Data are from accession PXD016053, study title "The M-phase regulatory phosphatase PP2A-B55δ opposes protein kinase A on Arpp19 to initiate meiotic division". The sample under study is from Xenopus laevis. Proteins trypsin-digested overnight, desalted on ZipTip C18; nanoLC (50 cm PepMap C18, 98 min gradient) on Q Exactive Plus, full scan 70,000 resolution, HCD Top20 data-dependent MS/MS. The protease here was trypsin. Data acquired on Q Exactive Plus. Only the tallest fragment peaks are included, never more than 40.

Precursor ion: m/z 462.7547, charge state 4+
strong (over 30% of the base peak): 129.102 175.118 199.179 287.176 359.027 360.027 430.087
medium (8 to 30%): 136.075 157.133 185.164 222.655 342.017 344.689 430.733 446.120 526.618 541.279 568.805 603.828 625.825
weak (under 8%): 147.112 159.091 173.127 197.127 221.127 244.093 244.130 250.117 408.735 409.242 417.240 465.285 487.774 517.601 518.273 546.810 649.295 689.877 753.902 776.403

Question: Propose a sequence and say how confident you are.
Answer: ILAGDKNYITADELRR (prob. 99%)

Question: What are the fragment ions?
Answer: {"Y immonium": 136.075, "y1": 175.118, "a2": 199.179, "y3^2": 222.655, "int(AGD)": 244.093, "y4^2": 287.176, "y5^2": 344.689, "y7^2": 430.733, "y13^3": 517.601, "y14^3": 541.279, "y9^2": 568.805, "y10^2": 625.825, "y11^2": 689.877}

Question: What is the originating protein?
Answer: Uncharacterized protein LOC431885 isoform X1 (actn1.S, A0A8J0TMH9), residues 855 to 870; number of other genes with the same peptide: 1.

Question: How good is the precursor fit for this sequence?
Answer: We calculate m/z 462.7548, so the error is -0.2 ppm.

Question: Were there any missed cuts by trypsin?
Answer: Yes; the enzyme missed 2, after K6 and R15.